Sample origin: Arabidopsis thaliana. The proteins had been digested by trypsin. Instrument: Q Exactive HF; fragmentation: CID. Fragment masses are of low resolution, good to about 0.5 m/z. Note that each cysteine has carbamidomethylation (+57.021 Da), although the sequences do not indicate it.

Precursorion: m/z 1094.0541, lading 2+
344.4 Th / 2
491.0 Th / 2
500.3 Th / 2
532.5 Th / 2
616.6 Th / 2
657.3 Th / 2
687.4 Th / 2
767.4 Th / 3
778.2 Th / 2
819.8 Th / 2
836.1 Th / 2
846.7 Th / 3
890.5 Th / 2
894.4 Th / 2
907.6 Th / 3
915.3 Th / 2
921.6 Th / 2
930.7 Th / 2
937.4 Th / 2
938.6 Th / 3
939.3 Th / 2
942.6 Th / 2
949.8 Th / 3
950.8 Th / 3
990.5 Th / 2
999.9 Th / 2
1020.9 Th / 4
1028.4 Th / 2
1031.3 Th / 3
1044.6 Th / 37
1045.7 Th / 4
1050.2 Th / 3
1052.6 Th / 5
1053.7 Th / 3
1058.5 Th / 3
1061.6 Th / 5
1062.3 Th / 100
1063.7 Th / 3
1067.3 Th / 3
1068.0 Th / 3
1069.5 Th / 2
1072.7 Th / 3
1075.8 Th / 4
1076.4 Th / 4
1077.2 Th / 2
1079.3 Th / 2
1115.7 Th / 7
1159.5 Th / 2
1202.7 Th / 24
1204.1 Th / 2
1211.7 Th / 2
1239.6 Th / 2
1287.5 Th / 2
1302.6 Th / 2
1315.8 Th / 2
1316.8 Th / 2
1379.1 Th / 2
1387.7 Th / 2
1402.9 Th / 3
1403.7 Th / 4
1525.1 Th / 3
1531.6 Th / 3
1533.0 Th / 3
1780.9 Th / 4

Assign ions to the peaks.
616.6 (y5), 846.7 (y7), 1044.6 (y9), 1202.7 (y11), 1315.8 (y12), 1402.9 (y13), 1020.9 (y18 2+), 1072.7 (b9), 767.4 (b6-H2O), 1045.7 (y9 iso1), 1316.8 (y12 iso1)

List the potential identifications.
  FFLM[+15.9949]TESISAPTTEAEKLR [confident]

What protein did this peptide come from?
N-terminal acetyltransferase A complex auxiliary subunit NAA15 (NAA15, Q8VZM1), residues 711 to 729; number of other genes with the same peptide: 2.

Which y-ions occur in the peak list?
y5, y7, y9, y11, y12, y13 and y18.